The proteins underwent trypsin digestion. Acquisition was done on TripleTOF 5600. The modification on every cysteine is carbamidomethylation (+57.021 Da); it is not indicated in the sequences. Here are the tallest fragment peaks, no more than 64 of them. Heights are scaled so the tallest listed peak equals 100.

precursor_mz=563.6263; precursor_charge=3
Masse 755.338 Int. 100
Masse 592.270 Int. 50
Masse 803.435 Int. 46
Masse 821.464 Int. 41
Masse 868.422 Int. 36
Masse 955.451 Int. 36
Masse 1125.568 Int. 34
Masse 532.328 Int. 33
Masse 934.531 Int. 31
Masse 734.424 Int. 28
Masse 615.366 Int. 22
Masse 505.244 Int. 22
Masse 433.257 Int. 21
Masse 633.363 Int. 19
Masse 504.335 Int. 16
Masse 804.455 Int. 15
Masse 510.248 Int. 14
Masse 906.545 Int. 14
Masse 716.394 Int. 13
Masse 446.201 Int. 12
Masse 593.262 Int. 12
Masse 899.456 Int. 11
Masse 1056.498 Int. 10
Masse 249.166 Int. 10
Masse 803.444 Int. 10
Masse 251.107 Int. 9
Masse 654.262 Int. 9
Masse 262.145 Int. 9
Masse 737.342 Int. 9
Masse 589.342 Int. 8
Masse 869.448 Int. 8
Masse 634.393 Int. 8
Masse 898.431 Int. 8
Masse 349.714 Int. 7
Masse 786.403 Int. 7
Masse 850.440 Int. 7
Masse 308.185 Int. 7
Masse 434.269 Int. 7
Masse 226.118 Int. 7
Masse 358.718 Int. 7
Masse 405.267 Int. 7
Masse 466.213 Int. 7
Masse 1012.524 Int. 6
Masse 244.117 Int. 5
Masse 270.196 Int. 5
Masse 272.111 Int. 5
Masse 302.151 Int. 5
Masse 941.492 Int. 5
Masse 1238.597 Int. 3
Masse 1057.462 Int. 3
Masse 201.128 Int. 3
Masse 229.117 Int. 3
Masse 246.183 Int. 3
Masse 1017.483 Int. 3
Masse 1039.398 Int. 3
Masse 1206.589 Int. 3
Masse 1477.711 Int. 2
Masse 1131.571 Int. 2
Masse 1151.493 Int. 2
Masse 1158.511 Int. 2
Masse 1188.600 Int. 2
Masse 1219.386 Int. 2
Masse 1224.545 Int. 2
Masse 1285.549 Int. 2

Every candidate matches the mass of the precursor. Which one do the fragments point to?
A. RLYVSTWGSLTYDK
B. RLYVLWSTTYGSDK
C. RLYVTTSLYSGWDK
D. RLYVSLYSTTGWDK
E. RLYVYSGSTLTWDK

C; RLYVTTSLYSGWDK.

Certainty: very high, 99%
Assigned peaks: y_6 at 755.338, y_5 at 592.270, b_7 at 821.464, y_7 at 868.422, y_8 at 955.451, b_4 at 532.328, b_8 at 934.531, b_6 at 734.424, b_5-H2O at 615.366, y_4 at 505.244, b_3 at 433.257, b_5 at 633.363, a_8 at 906.545, y_9 at 1056.498, b_7-H2O at 803.444, y_2 at 262.145, b_5-H2O 2+ at 308.185, a_3 at 405.267, y_4-H2O 2+ at 244.117, b_2 at 270.196, y_11-H2O at 1238.597